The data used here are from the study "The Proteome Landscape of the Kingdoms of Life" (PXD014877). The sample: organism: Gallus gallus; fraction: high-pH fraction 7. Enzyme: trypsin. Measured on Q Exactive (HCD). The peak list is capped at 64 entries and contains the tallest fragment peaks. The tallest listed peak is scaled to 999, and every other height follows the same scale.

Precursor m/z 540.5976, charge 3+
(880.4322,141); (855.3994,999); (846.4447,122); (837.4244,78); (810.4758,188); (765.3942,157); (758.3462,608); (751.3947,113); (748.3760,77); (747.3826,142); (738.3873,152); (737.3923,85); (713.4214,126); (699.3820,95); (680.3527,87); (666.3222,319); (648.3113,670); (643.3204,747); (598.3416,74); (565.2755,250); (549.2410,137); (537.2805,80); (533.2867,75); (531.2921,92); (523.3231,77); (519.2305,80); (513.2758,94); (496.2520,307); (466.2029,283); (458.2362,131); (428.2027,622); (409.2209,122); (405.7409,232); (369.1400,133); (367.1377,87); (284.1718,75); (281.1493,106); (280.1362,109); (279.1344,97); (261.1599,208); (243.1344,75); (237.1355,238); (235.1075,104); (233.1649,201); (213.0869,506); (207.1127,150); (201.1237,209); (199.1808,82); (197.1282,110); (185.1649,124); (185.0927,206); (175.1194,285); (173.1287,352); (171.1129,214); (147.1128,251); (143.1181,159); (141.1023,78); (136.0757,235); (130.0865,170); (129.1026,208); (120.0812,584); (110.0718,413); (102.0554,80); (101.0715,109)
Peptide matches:
* VHNDVTVPDFSAYR - 99%
Mods: none; Calculated mass: 1618.7740 Da; Precursor error: -1.8 ppm; Bond coverage: 10 of 13; Protein: Cytochrome b-c1 complex subunit Rieske, mitochondrial (UQCRFS1, Q5ZLR5); Specificity: one end was not made by the enzyme; Order taken from the database: V1-H2, N3-D4, A12-Y13
Peak assignments: imm(H) (110.07) | imm(F) (120.08) | imm(Y) (136.08) | int. VT-CO (173.13) | y1 (175.12) | int. PD-CO (185.09) | int. VP (197.13) | int. VT (201.12) | int. FS-CO (207.11) | int. PD (213.09) | int. FS (235.11) | b2 (237.14) | int. HND (367.14) | y3 (409.22) | y7²⁺ (428.20) | b4 (466.20) | y4 (496.25) | a5 (537.28) | b5 (565.28) | y5 (643.32) | b6-H2O (648.31) | b6 (666.32) | a7 (737.39) | b7-H2O (747.38) | y6 (758.35) | b7 (765.39) | y7 (855.40)